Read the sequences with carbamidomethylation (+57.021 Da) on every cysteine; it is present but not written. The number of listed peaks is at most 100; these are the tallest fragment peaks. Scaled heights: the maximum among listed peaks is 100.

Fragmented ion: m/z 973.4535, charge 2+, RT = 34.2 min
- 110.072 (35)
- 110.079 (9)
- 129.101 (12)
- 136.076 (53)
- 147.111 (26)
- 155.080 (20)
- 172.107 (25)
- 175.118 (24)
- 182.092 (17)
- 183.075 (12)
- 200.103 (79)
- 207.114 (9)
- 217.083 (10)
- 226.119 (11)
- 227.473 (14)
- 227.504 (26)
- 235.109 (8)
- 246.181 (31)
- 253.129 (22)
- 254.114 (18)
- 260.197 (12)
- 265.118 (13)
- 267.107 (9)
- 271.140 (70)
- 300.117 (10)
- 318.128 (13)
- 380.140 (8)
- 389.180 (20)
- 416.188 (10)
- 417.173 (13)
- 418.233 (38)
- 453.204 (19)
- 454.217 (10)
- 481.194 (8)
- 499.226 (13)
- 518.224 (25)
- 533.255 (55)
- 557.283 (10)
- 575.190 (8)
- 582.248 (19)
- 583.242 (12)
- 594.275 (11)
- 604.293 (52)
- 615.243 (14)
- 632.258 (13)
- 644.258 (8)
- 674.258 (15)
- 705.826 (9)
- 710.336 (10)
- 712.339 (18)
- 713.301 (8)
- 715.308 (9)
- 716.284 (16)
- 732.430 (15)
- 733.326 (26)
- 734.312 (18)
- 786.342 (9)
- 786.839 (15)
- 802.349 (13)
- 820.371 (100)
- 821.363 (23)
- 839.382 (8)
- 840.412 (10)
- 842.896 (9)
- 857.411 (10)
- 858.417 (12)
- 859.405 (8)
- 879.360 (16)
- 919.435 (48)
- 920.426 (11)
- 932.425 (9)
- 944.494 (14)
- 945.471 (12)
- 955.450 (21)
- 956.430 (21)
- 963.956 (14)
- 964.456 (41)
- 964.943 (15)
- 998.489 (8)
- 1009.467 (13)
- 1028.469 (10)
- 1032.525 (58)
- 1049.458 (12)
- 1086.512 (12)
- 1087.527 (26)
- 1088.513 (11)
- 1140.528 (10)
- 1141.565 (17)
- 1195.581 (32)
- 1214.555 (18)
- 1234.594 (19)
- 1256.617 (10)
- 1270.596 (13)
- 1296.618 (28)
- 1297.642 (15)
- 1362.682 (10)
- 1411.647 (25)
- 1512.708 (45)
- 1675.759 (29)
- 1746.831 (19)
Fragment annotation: 129.101 [y(1)-H2O], 136.076 [imm. Y], 147.111 [y(1)], 172.107 [a(2)], 182.092 [b(2)-H2O], 183.075 [b(2)-NH3], 200.103 [b(2)], 207.114 [int AY-CO], 217.083 [int TD], 235.109 [int AY], 246.181 [y(2)], 253.129 [b(3)-H2O], 254.114 [b(3)-NH3], 265.118 [int YT], 271.140 [b(3)], 300.117 [int TDT-H2O], 318.128 [int TDT], 416.188 [b(4)-H2O], 417.173 [b(4)-NH3], 418.233 [y(4)], 481.194 [int YTDT], 518.224 [b(5)-NH3], 533.255 [y(5)], 604.293 [y(6)], 632.258 [b(6)-H2O], 733.326 [y(7)], 734.312 [b(7)-NH3], 802.349 [y(8)-H2O], 820.371 [y(8)], 919.435 [y(9)], 964.456 [prec-H2O 2+], 964.943 [prec-NH3 2+], 1009.467 [b(9)-H2O], 1032.525 [y(10)], 1195.581 [y(11)], 1296.618 [y(12)], 1411.647 [y(13)], 1512.708 [y(14)], 1675.759 [y(15)], 1746.831 [y(16)]
Putative IDs: {"QAAYTDTYLVSEAN[Deamidated]GDVK": "near certain, 99%"}
Modifications: deamidation on N14
Molecular formula: C84H128N20O33
Precursor error: -1.4 ppm
Share of listed intensity explained: 58%
Backbone bonds with an ion: 15 of 17
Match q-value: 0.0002
Organism: Bos taurus
Order taken from the database: Q1-A2, G15-D16

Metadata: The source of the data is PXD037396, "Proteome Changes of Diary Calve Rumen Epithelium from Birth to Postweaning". The sample comes from Bos taurus. Sample details: strain: Holstein; material: rumen epithelium. Proteolysis was carried out with trypsin. Data were collected with HCD fragmentation on Q Exactive HF.